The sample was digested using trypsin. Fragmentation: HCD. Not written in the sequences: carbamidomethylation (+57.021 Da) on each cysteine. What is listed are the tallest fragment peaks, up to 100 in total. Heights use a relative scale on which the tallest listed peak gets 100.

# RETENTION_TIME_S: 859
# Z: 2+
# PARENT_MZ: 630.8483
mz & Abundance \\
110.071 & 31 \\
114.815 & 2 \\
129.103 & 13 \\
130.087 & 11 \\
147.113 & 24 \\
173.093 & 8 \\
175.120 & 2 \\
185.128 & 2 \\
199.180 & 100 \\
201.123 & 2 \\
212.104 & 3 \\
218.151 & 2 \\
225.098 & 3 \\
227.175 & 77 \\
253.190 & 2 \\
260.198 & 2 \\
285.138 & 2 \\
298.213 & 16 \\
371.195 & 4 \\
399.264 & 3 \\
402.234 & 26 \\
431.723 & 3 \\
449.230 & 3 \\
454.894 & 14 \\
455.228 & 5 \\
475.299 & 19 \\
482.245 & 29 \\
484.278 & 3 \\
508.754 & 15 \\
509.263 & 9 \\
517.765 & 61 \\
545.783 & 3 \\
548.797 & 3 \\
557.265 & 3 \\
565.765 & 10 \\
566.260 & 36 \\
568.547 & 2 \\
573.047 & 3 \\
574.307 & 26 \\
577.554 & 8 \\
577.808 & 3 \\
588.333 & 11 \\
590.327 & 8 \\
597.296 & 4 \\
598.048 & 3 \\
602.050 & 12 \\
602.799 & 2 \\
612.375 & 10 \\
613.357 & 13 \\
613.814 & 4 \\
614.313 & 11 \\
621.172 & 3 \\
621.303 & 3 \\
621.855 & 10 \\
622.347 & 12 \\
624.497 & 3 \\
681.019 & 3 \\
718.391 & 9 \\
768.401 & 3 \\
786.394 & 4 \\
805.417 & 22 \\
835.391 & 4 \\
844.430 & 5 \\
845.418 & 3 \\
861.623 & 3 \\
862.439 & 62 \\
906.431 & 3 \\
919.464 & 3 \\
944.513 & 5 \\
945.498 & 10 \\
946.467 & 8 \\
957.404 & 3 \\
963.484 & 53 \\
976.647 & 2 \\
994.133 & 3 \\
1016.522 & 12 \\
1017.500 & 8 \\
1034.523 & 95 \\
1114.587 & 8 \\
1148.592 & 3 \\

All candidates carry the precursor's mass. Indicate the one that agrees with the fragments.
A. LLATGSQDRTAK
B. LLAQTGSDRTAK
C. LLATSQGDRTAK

Candidate A. Count of matched b and y ions: 18 for A, 13 for B and 16 for C.

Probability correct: 99%
Explained peaks: y1 +K = 147.113 | y2 +A = 218.151 | y4 +RT = 475.299 | y5 +D = 590.327 | y6 +Q = 718.391 | y7 +S = 805.417 | y8 +G = 862.439 | y8++ = 431.723 | y9 +T = 963.484 | y9++ = 482.245 | y10 +A = 1034.523 | y10++ = 517.765 | y11++ +L = 574.307 | b2 +LL = 227.175 | b3 +A = 298.213 | b4 +T = 399.264 | b8 = 786.394 | b11 +RTA = 1114.587 | y1-H2O = 129.103 | y1-NH3 = 130.087 | y2-NH3 = 201.123 | y8-H2O = 844.430 | y8-NH3 = 845.418 | y9-NH3 = 946.467 | y10-H2O = 1016.522 | y10-NH3 = 1017.500 | b11-H2O++ = 548.797 | a2 = 199.180 | internal AT = 173.093 | internal LA = 185.128